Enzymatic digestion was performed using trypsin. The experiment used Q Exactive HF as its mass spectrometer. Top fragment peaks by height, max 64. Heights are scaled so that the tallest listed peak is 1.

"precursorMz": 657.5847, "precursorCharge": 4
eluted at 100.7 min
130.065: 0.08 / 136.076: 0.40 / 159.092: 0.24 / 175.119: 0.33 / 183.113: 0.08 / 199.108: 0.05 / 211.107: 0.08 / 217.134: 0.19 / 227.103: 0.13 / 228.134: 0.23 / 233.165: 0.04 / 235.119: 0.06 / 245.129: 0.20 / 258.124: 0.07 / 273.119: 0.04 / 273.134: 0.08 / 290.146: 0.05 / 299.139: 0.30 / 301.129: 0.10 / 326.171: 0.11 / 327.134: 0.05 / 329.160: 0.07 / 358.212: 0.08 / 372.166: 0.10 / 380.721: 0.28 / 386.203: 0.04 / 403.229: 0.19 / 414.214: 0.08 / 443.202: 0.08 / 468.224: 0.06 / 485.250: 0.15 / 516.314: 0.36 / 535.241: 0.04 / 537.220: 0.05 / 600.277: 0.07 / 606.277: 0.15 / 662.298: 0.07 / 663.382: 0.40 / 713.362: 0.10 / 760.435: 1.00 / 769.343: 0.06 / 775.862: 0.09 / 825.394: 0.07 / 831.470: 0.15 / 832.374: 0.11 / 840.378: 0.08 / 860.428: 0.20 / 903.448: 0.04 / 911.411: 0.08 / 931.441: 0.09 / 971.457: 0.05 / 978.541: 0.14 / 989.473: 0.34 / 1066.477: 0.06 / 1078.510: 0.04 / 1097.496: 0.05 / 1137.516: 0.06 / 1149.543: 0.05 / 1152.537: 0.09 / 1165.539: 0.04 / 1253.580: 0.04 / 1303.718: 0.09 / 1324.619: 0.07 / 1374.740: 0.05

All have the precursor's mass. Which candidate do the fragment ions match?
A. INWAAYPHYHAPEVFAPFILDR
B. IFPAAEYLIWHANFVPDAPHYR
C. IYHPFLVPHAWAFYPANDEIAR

A; INWAAYPHYHAPEVFAPFILDR. Counting the matched b and y ions gives 17 for A, 2 for B and 2 for C.

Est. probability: 99%
Explained peaks:
immonium Y 136.076
immonium W 159.092
y1 175.119
int(PE-CO) 199.108
b2-NH3 211.107
int(PF-CO) 217.134
int(PE) 227.103
b2 228.134
int(PH) 235.119
int(PF) 245.129
int(WA) 258.124
y2-NH3 273.119
int(NW-CO) 273.134
y2 290.146
int(NW) 301.129
int(PEV) 326.171
int(WAA) 329.160
int(PFI) 358.212
int(NWA) 372.166
y6++ 380.721
y3-NH3 386.203
y3 403.229
b3 414.214
int(NWAA) 443.202
b4-NH3 468.224
b4 485.250
y4 516.314
int(PHYH) 535.241
int(PHYHA) 606.277
y5 663.382
y6 760.435
b13++ 775.862
b14++ 825.394
y7 831.470
y8 978.541
b10 1253.580
b11 1324.619
y12 1374.740